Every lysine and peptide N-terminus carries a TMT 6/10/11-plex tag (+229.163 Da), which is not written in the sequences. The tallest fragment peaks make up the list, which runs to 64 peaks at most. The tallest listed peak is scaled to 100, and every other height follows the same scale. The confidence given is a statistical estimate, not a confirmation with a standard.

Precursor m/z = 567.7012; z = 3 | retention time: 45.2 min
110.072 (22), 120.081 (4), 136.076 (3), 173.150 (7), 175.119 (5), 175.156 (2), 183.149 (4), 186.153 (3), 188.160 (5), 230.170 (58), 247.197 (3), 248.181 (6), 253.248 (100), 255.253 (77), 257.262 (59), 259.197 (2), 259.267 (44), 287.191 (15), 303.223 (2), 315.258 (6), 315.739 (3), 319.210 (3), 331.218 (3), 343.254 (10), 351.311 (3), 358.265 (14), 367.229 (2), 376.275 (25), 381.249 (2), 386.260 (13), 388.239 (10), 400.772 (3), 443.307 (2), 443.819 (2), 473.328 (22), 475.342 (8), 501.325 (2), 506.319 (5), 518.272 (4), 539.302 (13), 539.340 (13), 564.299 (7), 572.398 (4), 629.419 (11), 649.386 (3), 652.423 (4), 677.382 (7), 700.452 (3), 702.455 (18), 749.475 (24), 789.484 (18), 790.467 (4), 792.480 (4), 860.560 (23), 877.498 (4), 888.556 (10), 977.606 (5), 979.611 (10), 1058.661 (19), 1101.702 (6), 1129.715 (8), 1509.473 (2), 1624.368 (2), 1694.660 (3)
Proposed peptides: {"KDSVIGAVPK": 0.99}
Calculated mass: 1700.0805 Da | Share of listed intensity explained: 27% | Bond coverage: 8 of 9 | Precursor neutral mass: 1700.082 Da
Marked peaks:
110.072 22 ?
120.081 4 ?
136.076 3 ?
173.150 7 ?
175.119 5 ?
175.156 2 ?
183.149 4 ?
186.153 3 ?
188.160 5 ?
230.170 58 cleaved tag
247.197 3 ?
248.181 6 ?
253.248 100 ?
255.253 77 ?
257.262 59 ?
259.197 2 ?
259.267 44 ?
287.191 15 ?
303.223 2 ?
315.258 6 ?
315.739 3 ?
319.210 3 ?
331.218 3 ?
343.254 10 ?
351.311 3 ?
358.265 14 y1-H2O
367.229 2 ?
376.275 25 y1
381.249 2 ?
386.260 13 ?
388.239 10 ?
400.772 3 ?
443.307 2 ?
443.819 2 ?
473.328 22 y2
475.342 8 ?
501.325 2 b5(2+)
506.319 5 ?
518.272 4 ?
539.302 13 ?
539.340 13 ?
564.299 7 ?
572.398 4 y3
629.419 11 ?
649.386 3 ?
652.423 4 ?
677.382 7 ?
700.452 3 y5
702.455 18 b2
749.475 24 ?
789.484 18 b3
790.467 4 ?
792.480 4 ?
860.560 23 a4
877.498 4 ?
888.556 10 b4
977.606 5 ?
979.611 10 ?
1058.661 19 b6
1101.702 6 ?
1129.715 8 ?
1509.473 2 ?
1624.368 2 ?
1694.660 3 ?

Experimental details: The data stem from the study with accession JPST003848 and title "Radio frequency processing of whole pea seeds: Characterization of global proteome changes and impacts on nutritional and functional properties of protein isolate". This sample is of Lathyrus oleraceus subsp. oleraceus origin. Experimental condition: material: seed protein isolate. Proteins were cut into peptides with trypsin. Spectra were acquired on Q Exactive.